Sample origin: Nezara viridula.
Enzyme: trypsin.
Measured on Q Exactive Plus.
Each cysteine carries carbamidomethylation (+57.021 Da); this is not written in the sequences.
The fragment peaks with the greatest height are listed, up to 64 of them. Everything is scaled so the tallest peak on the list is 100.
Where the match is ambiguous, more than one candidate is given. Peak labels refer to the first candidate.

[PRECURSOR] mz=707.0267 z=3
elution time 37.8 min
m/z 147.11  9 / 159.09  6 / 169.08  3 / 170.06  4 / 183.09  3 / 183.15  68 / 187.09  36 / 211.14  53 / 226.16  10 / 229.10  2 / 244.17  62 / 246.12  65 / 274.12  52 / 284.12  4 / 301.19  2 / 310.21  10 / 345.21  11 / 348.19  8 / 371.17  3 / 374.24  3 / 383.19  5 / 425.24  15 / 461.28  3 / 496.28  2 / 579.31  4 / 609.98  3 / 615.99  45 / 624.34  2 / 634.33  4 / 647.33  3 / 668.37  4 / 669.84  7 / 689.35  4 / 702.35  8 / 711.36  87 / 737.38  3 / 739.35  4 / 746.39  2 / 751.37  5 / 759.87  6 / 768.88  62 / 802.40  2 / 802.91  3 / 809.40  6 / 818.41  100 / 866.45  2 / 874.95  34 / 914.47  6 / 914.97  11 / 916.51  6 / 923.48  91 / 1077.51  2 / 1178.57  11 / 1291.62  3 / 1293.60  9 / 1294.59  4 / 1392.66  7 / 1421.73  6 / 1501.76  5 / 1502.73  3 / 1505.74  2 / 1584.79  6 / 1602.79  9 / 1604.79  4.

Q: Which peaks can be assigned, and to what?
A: 147.11 is y1 +K; 244.17 is y2 +P; 345.21 is y3 +T; 579.31 is y5 +AY; 739.35 is y6 +C; 1421.73 is y12; 711.36 is y12++; 768.88 is y13++ +N[Deamidated]; 818.41 is y14++ +V; 874.95 is y15++ +L; 923.48 is y16++ +P; 615.99 is y16+++; 274.12 is b2 +SW; 371.17 is b3 +P; 634.33 is b11++; 226.16 is y2-H2O; 702.35 is y12-H2O++; 759.87 is y13-H2O++; 809.40 is y14-H2O++; 914.47 is y16-H2O++; 914.97 is y16-NH3++; 246.12 is a2; 183.15 is PL-CO internal; 211.14 is PL internal; 310.21 is PLV internal; 425.24 is PLVN[Deamidated] internal; 668.37 is PLVN[Deamidated]SR internal; 159.09 is W immonium

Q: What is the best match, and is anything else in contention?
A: SWPLVN[Deamidated]SRPTQICAYTPK (secure, 99%)